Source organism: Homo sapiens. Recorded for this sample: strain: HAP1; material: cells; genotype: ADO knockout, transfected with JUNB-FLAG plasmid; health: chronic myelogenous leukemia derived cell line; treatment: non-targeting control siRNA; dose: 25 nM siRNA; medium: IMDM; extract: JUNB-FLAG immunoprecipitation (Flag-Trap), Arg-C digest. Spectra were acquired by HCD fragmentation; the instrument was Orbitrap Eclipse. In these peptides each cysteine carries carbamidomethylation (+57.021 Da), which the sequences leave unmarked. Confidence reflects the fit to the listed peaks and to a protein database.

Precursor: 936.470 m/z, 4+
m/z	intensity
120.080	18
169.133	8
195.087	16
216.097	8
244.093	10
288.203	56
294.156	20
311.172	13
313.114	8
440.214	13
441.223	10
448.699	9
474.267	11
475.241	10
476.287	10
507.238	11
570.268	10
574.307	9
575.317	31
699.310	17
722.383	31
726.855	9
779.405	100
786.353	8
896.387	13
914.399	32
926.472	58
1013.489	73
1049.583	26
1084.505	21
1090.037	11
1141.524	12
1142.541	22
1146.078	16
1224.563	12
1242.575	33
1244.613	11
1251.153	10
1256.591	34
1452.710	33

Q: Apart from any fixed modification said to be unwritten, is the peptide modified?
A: None.

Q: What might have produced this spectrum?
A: GHVFEESQVAGTPMFVVKAYLPVNESFGFTADLR, probability 99%

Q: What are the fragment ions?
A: 779.41 y(7), 926.47 y(8), 288.20 y(2), 1256.59 y(11), 1242.58 b(12), 1452.71 y(13), 914.40 b(8), 575.32 y(5), 722.38 y(6), 1142.54 y(10), 1084.51 b(10), 294.16 b(3), 120.08 imm F, 699.31 b(6), 195.09 b(2), 1146.08 b(21)++, 311.17 int. PVN, 896.39 b(8)-H2O, 440.21 int. PVNE, 1141.52 b(11), 1224.56 b(12)-H2O, 507.24 b(9)++, 474.27 y(4), 244.09 int. NE, 475.24 int. PMFV, 476.29 int. KAYL, 570.27 b(5), 441.22 b(4), 1251.15 y(22)++, 726.86 y(13)++, 574.31 int. PMFVV, 448.70 b(8)-H2O++, 216.10 int. SQ